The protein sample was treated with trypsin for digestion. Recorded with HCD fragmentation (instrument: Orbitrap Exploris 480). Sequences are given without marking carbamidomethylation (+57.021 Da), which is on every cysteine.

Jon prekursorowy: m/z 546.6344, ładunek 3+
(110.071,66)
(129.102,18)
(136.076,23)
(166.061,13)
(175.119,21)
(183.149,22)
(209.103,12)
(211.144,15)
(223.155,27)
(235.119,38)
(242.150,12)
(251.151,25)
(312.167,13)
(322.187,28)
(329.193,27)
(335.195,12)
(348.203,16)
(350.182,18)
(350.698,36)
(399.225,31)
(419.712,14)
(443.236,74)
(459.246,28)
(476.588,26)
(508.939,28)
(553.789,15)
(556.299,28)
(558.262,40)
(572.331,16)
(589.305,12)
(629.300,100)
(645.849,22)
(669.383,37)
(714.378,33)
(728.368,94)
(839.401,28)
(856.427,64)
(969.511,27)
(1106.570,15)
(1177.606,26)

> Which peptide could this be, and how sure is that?
1. LPHIAHIQVADNPGR [0.99]

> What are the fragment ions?
| m/z | ion |
|---|---|
| 175.12 | y1 |
| 329.19 | y3 |
| 443.24 | y4 |
| 558.26 | y5 |
| 629.30 | y6 |
| 728.37 | y7 |
| 856.43 | y8 |
| 969.51 | y9 |
| 1106.57 | y10 |
| 553.79 | y10++ |
| 1177.61 | y11 |
| 589.31 | y11++ |
| 645.85 | y12++ |
| 714.38 | y13++ |
| 476.59 | y13+++ |
| 508.94 | y14+++ |
| 211.14 | b2 |
| 348.20 | b3 |
| 669.38 | b6 |
| 335.20 | b6++ |
| 312.17 | y3-NH3 |
| 839.40 | y8-NH3 |
| 419.71 | y8-H2O++ |
| 183.15 | a2 |
| 209.10 | internal AH |
| 223.16 | internal HI-CO |
| 235.12 | internal PH |
| 242.15 | internal IQ |
| 251.15 | internal HI |
| 322.19 | internal HIA |
| 459.25 | internal HIAH |
| 556.30 | internal PHIAH |
| 110.07 | H immonium |